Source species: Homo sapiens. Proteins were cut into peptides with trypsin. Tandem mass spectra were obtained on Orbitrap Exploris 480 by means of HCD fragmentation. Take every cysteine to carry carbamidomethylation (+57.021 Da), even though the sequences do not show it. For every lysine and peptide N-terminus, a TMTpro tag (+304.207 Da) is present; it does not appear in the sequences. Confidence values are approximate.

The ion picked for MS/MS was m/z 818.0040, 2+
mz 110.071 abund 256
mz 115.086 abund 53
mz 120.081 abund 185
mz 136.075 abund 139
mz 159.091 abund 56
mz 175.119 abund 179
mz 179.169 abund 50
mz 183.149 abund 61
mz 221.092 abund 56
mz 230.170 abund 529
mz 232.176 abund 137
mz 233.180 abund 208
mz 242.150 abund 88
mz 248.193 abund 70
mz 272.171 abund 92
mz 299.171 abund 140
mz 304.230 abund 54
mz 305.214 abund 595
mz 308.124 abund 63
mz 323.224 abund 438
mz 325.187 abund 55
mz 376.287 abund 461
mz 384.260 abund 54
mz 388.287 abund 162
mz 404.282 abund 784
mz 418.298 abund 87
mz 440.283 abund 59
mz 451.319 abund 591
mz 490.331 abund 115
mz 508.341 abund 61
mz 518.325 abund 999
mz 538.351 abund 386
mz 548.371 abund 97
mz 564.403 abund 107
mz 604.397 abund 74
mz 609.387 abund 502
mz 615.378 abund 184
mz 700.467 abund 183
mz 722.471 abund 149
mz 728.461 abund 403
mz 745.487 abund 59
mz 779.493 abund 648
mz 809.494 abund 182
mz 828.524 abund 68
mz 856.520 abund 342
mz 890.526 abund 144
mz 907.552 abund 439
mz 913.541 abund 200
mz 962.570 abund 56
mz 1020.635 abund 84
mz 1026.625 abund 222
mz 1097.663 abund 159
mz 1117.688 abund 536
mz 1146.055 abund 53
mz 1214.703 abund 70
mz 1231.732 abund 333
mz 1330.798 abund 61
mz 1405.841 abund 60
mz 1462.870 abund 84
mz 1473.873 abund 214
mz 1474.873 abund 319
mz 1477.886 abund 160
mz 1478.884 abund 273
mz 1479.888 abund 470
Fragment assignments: y1 at 451.319; y2 at 538.351; y3 at 609.387; y4 at 722.471; y5 at 779.493; y6 at 907.552; y7 at 1020.635; y8 at 1117.688; y9 at 1231.732; b1 at 404.282; b2 at 518.325; b3 at 615.378; b4 at 728.461; b5 at 856.520; b6 at 913.541; b7 at 1026.625; b8 at 1097.663; y6-NH3 at 890.526; y9-NH3 at 1214.703; a1 at 376.287; a2 at 490.331; a4 at 700.467; a5 at 828.524; prec-NH3++ at 809.494; IQ internal at 242.150; IQG internal at 299.171; NPI internal at 325.187; cleaved tag at 305.214
Proposed peptides:
1. VNPIQGLASK 0.99
Formula: C61[13C]14H129N15[15N]4O20
Calculated monoisotopic mass: 1634.0012 Da
Intensity explained: 64%
Backbone bonds with an ion: 9 of 9
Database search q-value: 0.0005
Protein: Cytochrome c oxidase subunit 4 isoform 1, mitochondrial (COX4I1, P13073)
Taxon: Homo sapiens
Precursor neutral mass: 1633.993 Da